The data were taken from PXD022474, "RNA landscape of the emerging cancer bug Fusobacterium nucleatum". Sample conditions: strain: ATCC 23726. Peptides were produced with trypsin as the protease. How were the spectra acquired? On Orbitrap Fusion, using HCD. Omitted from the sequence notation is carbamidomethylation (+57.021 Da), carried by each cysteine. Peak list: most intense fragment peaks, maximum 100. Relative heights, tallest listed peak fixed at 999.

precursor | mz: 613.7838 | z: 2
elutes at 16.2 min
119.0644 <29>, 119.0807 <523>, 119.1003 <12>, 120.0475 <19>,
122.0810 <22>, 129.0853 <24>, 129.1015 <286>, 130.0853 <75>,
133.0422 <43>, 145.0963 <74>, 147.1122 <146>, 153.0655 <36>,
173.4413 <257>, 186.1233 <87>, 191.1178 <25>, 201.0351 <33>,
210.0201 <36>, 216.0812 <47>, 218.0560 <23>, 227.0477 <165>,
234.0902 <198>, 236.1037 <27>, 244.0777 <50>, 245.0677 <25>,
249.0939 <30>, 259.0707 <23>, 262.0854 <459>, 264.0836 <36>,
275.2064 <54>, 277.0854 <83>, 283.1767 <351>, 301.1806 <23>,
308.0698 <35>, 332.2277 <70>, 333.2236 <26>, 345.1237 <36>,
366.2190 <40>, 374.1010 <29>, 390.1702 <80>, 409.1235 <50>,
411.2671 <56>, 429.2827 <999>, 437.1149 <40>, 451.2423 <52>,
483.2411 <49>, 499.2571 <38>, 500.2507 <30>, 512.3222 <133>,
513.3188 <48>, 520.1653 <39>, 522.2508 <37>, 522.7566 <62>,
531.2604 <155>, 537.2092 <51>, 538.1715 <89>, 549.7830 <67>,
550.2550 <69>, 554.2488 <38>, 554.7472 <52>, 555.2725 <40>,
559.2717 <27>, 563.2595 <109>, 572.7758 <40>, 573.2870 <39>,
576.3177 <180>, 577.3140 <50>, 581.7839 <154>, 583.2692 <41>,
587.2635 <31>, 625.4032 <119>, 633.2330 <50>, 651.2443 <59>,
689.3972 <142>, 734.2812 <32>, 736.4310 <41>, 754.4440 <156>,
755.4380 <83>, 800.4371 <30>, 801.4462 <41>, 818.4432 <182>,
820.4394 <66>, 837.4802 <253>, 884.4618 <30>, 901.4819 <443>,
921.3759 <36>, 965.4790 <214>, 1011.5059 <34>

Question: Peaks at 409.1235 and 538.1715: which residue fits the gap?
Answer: Here the gap is 129.0480, a match for glutamate (E) with its residue mass of 129.0426.

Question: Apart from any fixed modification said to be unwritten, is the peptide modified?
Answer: Yes. Mods: oxidation on M3 and oxidation on M6.

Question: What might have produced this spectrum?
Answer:
#1 TCM[Oxidation]ELM[Oxidation]PGKK, probability 0.99

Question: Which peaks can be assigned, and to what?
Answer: [(129.1015, "y(1)-H2O"), (130.0853, "y(1)-NH3"), (133.0422, "C(cam) immonium"), (147.1122, "y(1)"), (234.0902, "a(2)"), (244.0777, "b(2)-H2O"), (262.0854, "b(2)"), (275.2064, "y(2)"), (283.1767, "internal PGK"), (332.2277, "y(3)"), (345.1237, "b(3)-CH4SO"), (390.1702, "internal M[Oxidation]EL"), (409.1235, "b(3)"), (429.2827, "y(4)"), (437.1149, "internal CM[Oxidation]E"), (451.2423, "y(8)-CH4SO^2"), (483.2411, "y(8)^2"), (512.3222, "y(5)-CH4SO"), (531.2604, "y(9)-CH4SO^2"), (538.1715, "b(4)"), (554.2488, "y(9)-H2O^2"), (554.7472, "y(9)-NH3^2"), (563.2595, "y(9)^2"), (576.3177, "y(5)"), (581.7839, "prec-CH4SO^2"), (625.4032, "y(6)-CH4SO"), (633.2330, "b(5)-H2O"), (651.2443, "b(5)"), (689.3972, "y(6)"), (734.2812, "b(6)-CH4SO"), (754.4440, "y(7)-CH4SO"), (800.4371, "y(7)-H2O"), (818.4432, "y(7)"), (901.4819, "y(8)-CH4SO"), (965.4790, "y(8)")]

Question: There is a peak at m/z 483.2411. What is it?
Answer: That's y(8)^2 at m/z 483.2411, in other words the last 8 residues (MELMPGKK), charge 2+.

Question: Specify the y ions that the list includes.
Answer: y1, y2, y3, y4, y5, y6, y7, y8 and y9.

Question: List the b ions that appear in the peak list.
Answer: b2, b3, b4 and b5.